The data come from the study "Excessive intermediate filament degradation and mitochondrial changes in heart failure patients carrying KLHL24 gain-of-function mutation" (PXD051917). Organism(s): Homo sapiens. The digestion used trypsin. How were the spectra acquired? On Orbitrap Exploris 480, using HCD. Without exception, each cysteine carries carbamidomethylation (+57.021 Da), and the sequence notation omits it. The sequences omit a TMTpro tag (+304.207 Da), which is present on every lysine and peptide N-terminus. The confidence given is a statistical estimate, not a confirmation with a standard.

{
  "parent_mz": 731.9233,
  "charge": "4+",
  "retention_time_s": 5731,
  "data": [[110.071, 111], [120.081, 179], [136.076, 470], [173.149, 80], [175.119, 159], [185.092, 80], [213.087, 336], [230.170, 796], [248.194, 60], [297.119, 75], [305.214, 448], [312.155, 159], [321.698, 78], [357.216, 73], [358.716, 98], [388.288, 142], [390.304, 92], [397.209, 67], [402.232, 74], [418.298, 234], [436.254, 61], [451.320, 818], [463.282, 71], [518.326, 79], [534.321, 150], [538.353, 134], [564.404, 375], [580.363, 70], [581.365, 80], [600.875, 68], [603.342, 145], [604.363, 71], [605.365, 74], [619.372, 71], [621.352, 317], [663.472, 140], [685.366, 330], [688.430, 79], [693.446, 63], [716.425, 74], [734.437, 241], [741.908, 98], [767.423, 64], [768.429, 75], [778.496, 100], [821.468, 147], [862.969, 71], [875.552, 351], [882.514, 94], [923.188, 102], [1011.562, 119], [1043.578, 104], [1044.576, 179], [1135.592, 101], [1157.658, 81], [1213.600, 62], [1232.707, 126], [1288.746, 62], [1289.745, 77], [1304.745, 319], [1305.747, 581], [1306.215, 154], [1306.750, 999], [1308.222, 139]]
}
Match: MKGEAEDILETEKSK (highly likely)
Mods: only the fixed ones; Bonds covered: 6 of 14; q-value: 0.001; From protein: Plasminogen receptor (KT) (PLGRKT, Q9HBL7); Location: 106-120; Species: Homo sapiens; Precursor neutral mass: 2923.664 Da
Assignments: y1 = 451.320; y2 = 538.353; y5++ = 600.875; b1 = 436.254; b7++ = 685.366; b8++ = 741.908; b10++ = 862.969; cleaved tag = 305.214